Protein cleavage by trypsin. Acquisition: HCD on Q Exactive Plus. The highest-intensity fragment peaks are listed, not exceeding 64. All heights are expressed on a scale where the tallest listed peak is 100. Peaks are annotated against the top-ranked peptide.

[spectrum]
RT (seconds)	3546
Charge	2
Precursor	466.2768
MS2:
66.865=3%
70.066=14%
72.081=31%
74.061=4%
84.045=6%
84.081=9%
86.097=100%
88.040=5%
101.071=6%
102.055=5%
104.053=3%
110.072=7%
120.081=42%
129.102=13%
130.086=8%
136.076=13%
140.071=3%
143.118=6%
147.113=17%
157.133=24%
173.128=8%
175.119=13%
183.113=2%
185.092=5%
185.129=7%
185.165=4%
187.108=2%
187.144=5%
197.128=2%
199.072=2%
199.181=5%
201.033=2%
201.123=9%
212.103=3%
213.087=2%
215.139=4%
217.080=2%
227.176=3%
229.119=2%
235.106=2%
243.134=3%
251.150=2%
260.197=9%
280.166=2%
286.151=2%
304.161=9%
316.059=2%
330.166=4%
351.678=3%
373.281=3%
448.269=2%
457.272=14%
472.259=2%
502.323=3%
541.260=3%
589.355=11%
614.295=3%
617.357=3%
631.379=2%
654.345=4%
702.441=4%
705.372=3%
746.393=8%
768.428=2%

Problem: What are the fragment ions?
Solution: {"T immonium": 74.061, "E-H2O immonium": 84.045, "K-NH3 immonium": 84.081, "L/I immonium": 86.097, "a1": 101.071, "E immonium": 102.055, "y1-H2O": 129.102, "y1-NH3": 130.086, "y1": 147.113, "b2-H2O": 212.103, "b2-NH3": 213.087, "y2": 260.197, "internal LSE": 330.166, "y3": 373.281, "p-H2O(2+)": 457.272, "y4": 502.323, "b5-H2O": 541.260, "y5": 589.355, "b6-H2O": 654.345, "y6": 702.441}

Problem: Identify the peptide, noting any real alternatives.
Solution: QTLSELLK
Chance of being right: 99%

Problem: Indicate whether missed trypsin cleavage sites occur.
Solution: Missed sites: 0.